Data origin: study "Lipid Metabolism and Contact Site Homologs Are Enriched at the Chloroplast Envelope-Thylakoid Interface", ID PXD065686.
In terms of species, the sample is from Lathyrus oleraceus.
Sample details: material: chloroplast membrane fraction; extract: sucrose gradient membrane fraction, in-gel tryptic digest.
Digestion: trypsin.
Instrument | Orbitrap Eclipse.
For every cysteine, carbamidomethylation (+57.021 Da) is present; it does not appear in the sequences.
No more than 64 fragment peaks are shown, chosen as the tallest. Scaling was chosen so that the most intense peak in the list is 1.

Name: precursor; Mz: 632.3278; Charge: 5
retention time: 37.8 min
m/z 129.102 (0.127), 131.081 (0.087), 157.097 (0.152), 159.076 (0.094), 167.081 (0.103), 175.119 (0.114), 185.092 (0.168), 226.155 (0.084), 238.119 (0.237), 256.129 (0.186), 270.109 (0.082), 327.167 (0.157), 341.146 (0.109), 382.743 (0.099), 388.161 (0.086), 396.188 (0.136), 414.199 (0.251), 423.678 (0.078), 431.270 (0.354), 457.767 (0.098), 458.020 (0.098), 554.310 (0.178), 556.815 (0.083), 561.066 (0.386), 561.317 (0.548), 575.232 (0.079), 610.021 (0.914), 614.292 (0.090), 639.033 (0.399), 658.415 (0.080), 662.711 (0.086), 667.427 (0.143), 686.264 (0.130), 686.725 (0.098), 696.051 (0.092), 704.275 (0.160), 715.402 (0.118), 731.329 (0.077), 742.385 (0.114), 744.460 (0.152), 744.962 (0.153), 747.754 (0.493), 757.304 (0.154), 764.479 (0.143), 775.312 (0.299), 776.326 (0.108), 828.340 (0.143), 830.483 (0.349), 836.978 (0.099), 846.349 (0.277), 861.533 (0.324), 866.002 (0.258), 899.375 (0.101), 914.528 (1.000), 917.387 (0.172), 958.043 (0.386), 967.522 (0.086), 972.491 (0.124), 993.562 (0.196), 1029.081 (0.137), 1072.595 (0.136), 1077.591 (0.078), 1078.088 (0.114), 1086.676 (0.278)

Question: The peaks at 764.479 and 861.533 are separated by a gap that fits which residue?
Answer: With a residue mass of 97.053, proline (P) matches the gap of 97.054.

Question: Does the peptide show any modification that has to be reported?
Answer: No, there is none to report.

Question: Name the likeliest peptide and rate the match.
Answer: {"ASEDTAEAAAPSAASPAGDTATKPKPPPIGPKR": 0.99}

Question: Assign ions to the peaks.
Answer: y18++ at 914.528; y18+++ at 610.021; y23+++ at 747.754; y19+++ at 639.033; y19++ at 958.043; y8++ at 431.270; y16++ at 830.483; y8 at 861.533; b8 at 775.312; y10 at 1086.676; b9 at 846.349; y17++ at 866.002; internal-PSAAS at 414.199; internal-APS-H2O at 238.119; y20++ at 993.562; internal-APS at 256.129; b10 at 917.387; internal-PS at 185.092; b7 at 704.275; internal-AAPS at 327.167; b8-H2O at 757.304; y14++ M+1 at 744.962; internal-PS-CO at 157.097; y14++ at 744.460; b9-H2O at 828.340; y6 at 667.427; y7 at 764.479; y21++ at 1029.081; y22++ at 1072.595; b7-H2O at 686.264; y22+++ at 715.402; y1 at 175.119; internal-PAGD at 341.146; internal-PS-H2O at 167.081; b10-H2O at 899.375; y7++ at 382.743; b2 at 159.076; a2 at 131.081; y20+++ at 662.711; internal-KP at 226.155; b3-H2O at 270.109; y12++ at 658.415; b6 at 575.232

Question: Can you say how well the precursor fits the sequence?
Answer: Theoretical m/z 632.3283; mass error -0.8 ppm.

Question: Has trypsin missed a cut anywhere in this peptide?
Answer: Yes, 1: after K32.

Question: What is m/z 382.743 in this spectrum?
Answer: What appears at m/z 382.743 is y7++, namely the last 7 residues (PPIGPKR), charge 2+.

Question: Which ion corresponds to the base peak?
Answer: Identity of m/z 914.528: y18++ - the last 18 residues (PAGDTATKPKPPPIGPKR), charge 2+.